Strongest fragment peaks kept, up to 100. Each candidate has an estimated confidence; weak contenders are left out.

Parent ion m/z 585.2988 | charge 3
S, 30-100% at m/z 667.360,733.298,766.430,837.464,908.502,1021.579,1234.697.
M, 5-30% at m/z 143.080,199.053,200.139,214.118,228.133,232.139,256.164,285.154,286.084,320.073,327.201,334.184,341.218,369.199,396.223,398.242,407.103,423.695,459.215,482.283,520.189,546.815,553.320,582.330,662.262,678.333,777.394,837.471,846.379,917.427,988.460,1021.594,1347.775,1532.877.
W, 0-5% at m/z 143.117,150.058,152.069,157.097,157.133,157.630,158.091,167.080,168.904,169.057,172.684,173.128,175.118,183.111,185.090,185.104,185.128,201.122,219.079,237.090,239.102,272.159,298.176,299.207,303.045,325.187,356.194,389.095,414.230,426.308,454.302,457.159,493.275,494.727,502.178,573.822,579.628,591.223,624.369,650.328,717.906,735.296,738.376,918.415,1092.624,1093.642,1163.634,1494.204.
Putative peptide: C[Cysteinyl]PSIAAAIAAVNALHGR [85%]
Mods: cysteinylation on C1 | Chemical formula: C73H124N24O22S2 | Calculated monoisotopic mass: 1752.8763 Da | Residues whose order the peaks leave open: C1-P2
Marked peaks:
ion	m/z
internal AA	143.08
internal PS-CO	157.10
internal IA-CO	157.13
y1-NH3	158.09
internal PS-H2O	167.08
internal SI-CO	173.13
y1	175.12
internal SI-H2O	183.11
internal PS	185.09
y3++	185.10
internal IA	185.13
internal SI	201.12
internal VN	214.12
y2	232.14
internal IAA	256.16
internal SIA	272.16
internal AVN	285.15
internal PSI	298.18
b2	320.07
internal IAAA	327.20
y6++	334.18
internal AAVN	356.19
y3	369.20
b3-H2O	389.10
b3	407.10
y4	482.28
b4-H2O	502.18
b4	520.19
y11++	546.82
y5	553.32
y12-NH3++	573.82
parent-NH3+++	579.63
y12++	582.33
b5	591.22
y6-NH3	650.33
b6	662.26
y6	667.36
y15++	717.91
b7	733.30
y7	766.43
y8	837.47
b8	846.38
y9	908.50
b9	917.43
b10	988.46
y10	1021.59
y11	1092.62
y13	1234.70
y14	1347.78

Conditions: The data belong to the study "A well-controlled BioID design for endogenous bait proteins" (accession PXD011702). The sample was obtained from Homo sapiens. The study develops a BioID proximity-labelling design for endogenous p53 in which a T2A-BirA* module is knocked into the TP53 locus and a base editor converts T2A cleavage into a p53-BirA* fusion, giving isogenic control and bait populations. Endogenous-design samples are compared with forced overexpression of p53-BirA* and parental controls by label-free quantification after doxorubicin treatment, in biological triplicate. Recorded for this sample: strain: HCT116; material: cells; treatment: doxorubicin and biotin; dose: doxorubicin 1 µM; biotin 50 µM; time: 24 h; medium: McCoy's 5A with dialyzed FBS; extract: streptavidin enrichment of biotinylated proteins. Proteins were proteolysed with trypsin. Spectra were acquired on Q Exactive. Fragment m/z values are singly charged equivalents where a charge could be assigned, and as recorded otherwise.